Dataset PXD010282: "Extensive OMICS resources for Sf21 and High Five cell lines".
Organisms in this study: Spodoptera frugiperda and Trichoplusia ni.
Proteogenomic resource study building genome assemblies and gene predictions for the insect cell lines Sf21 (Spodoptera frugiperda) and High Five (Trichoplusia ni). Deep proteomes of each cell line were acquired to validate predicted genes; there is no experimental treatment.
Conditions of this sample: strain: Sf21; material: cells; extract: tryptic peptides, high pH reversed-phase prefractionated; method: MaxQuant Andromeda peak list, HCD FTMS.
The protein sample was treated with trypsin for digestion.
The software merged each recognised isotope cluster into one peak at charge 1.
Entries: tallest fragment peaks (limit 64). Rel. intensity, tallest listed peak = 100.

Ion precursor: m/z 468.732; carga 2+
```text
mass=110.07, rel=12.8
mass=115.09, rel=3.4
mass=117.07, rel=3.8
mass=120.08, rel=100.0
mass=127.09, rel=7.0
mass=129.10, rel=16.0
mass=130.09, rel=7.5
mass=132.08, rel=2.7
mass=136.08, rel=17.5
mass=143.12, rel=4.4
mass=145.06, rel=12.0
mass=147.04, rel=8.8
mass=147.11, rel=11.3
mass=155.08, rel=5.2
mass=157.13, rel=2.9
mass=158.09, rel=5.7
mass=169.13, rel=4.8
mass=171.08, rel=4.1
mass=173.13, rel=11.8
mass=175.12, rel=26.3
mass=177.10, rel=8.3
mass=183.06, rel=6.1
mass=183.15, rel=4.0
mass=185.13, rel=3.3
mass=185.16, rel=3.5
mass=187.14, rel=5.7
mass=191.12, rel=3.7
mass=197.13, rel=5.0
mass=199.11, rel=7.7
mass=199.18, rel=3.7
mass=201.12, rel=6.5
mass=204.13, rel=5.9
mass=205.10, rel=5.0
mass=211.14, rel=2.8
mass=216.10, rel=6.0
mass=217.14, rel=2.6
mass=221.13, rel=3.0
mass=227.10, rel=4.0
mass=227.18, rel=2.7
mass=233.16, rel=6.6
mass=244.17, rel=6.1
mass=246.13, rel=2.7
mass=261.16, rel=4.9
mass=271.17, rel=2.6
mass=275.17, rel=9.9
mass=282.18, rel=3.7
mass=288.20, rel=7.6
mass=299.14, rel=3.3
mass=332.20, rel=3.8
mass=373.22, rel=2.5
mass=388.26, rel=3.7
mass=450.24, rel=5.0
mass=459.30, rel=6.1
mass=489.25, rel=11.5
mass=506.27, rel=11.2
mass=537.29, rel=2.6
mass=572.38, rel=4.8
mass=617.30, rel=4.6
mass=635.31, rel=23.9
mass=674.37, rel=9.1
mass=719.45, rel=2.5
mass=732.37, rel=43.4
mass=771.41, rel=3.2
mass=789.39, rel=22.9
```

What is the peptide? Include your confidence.
FGPEW[+31.9898]LR
Reliability: 90%

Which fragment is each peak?
mz,ion
120.08,imm. F
127.09,int(GP-CO)
155.08,int(GP)
158.09,y1-NH3
175.12,y1
177.10,a2
199.11,int(PE-CO)
205.10,b2
227.10,int(PE)
271.17,y2-NH3
288.20,y2
489.25,y3-NH3
506.27,y3
617.30,y4-H2O
635.31,y4
732.37,y5
789.39,y6

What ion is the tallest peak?
m/z 120.08: imm. F, the immonium ion of phenylalanine.

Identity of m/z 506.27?
At m/z 506.27 the ion is y3, which denotes the last 3 residues (WLR), charge 1+.

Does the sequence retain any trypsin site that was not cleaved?
No, none.

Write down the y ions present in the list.
y1, y2, y3, y4, y5 and y6.